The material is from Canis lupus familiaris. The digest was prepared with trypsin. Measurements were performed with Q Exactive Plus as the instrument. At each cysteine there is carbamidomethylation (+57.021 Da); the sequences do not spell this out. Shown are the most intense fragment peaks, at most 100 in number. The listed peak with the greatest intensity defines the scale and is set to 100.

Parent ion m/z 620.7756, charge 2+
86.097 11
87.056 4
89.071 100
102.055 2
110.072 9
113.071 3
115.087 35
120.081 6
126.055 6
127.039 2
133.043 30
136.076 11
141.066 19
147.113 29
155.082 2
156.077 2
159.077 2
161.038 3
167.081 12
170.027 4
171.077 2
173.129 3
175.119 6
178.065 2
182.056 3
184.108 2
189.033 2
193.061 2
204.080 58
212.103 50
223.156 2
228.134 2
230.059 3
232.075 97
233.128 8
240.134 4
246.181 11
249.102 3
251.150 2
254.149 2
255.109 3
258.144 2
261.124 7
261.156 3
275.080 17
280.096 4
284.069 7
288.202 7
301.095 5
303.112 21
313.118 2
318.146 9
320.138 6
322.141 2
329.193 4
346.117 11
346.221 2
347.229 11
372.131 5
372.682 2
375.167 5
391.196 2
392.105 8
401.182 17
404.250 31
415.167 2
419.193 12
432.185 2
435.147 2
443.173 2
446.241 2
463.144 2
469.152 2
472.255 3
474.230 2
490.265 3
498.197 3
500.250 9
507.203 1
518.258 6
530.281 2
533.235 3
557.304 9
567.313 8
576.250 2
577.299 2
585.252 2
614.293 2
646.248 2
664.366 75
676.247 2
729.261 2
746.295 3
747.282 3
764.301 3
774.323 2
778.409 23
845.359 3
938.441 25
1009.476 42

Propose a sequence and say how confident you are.
ACACNPYGTVK
Confidence: very high
Lower-ranked matches: nothing close

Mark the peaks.
87.056 is immonium N, 133.043 is immonium C(cam), 136.076 is immonium Y, 141.066 is int. GT-H2O, 147.113 is y1, 159.077 is int. GT, 184.108 is int. NP-CO, 204.080 is a2, 212.103 is int. NP, 232.075 is b2, 233.128 is int. PY-CO, 240.134 is int. GTV-H2O, 246.181 is y2, 258.144 is int. GTV, 261.124 is int. PY, 275.080 is int. CN, 303.112 is b3, 318.146 is int. PYG, 322.141 is int. YGT, 346.117 is int. ACN, 347.229 is y3, 372.131 is int. CNP, 375.167 is int. NPY, 392.105 is int. CAC, 404.250 is y4, 419.193 is int. PYGT, 432.185 is int. NPYG, 435.147 is a4, 443.173 is int. ACNP, 463.144 is b4, 518.258 is int. PYGTV, 567.313 is y5, 576.250 is y10-H2O 2+, 585.252 is y10 2+, 664.366 is y6, 778.409 is y7, 938.441 is y8, 1009.476 is y9

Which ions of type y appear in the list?
y1, y2, y3, y4, y5, y6, y7, y8, y9 and y10.

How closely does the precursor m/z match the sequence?
m/z (calc) = 620.7761; error = -0.8 ppm.